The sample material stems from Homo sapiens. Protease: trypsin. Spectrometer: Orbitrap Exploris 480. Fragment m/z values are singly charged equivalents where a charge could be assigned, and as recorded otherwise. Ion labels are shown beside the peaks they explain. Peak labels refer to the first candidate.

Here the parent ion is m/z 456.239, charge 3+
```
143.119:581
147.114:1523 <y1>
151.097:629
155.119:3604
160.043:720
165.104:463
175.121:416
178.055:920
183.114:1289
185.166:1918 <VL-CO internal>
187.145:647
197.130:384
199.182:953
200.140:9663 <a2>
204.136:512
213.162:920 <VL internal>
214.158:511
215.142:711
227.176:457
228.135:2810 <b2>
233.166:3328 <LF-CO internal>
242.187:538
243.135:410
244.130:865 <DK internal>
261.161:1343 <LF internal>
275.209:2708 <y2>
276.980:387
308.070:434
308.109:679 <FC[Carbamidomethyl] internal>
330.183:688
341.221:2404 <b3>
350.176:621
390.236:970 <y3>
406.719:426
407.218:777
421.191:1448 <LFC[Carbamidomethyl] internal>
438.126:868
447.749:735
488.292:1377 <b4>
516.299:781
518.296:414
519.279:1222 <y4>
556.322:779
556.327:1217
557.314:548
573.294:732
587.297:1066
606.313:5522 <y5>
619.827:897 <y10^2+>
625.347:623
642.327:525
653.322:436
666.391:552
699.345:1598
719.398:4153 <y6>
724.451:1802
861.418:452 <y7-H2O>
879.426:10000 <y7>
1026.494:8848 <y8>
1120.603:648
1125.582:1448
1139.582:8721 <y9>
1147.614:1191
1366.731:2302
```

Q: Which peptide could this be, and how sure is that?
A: [Carbamidomethyl]-AVLFC[Carbamidomethyl]LSEDKK
Assignment confidence: very likely

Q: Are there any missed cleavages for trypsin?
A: 1 (after K10).

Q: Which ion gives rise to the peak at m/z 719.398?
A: m/z 719.398 corresponds to y6, i.e. the last 6 residues (LSEDKK), charge 1+.

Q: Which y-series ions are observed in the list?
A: y1, y2, y3, y4, y5, y6, y7, y8, y9 and y10.

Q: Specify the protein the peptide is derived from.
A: Cofilin-1 (CFL1, P23528), residues 35 to 45.